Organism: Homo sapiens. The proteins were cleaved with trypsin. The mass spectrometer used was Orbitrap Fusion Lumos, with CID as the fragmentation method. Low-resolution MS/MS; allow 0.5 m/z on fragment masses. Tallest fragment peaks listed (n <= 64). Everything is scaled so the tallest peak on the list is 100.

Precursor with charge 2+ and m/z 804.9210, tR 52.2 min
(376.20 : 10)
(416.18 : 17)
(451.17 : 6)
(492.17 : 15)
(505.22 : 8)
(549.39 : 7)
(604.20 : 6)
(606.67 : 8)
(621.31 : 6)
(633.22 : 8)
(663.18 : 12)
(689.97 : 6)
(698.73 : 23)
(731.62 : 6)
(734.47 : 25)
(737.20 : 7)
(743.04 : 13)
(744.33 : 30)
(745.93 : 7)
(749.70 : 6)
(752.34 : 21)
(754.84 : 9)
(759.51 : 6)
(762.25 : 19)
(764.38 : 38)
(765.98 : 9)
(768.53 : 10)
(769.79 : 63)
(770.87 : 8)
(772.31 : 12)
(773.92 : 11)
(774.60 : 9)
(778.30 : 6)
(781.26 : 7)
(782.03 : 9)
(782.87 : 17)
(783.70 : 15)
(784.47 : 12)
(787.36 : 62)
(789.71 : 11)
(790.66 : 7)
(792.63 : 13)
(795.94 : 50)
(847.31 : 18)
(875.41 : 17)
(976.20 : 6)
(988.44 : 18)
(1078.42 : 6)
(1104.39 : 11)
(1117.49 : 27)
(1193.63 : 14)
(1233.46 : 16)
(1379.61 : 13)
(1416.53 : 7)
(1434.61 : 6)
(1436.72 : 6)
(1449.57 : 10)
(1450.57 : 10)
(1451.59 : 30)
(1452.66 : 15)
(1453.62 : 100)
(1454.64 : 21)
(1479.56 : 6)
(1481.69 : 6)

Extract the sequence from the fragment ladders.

Precursor at m/z 804.9210 and 2+, hence neutral mass 1607.827 Da.

y series, read from the C-terminus, beginning at water plus a proton (19.018):
y 492.17: +473.15 = an unread stretch
y 621.31: +129.14 = E
y 847.31: +226.00 = possibly E + P, or L/I + L/I (order not shown)
y 1104.39: +257.08 = possibly A + W, or C(+57.02) + P, or E + Q, or R + T (order not shown)
y 1233.46: +129.07 = E
From the last y ion to the whole peptide (MH+): 375.37 = A with the terminal +304.21

b series, read from the N-terminus, starting from a proton (1.007):
b1 376.20: +375.19 = A with the terminal +304.21
b2 505.22: +129.02 = E
b3 633.22: +128.00 = Q
b4 762.25: +129.03 = E
b5 875.41: +113.16 = L/I
b6 988.44: +113.03 = L/I
b7 1117.49: +129.05 = E
b 1434.61: +317.12 = possibly M + W (order not shown)
From the last b ion up to MH+ less water: 156.21 = R

From these steps alone: (+304.21)-AEQELLE{317.12}R. L stands for leucine or isoleucine, which have the same mass.

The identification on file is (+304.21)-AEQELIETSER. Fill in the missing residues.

TSE weighs 317.122, for the gap of 317.12.
Peptide mass: 1607.833 Da (calculated).

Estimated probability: 0.99
Peaks accounted for:
376.20: b1
492.17: y4
505.22: b2
604.20: y5-NH3
621.31: y5
633.22: b3
744.33: b4-H2O
762.25: b4
795.94: prec-H2O 2+
847.31: y7
875.41: b5
988.44: b6
1104.39: y9
1117.49: b7
1233.46: y10
1416.53: b10-H2O
1434.61: b10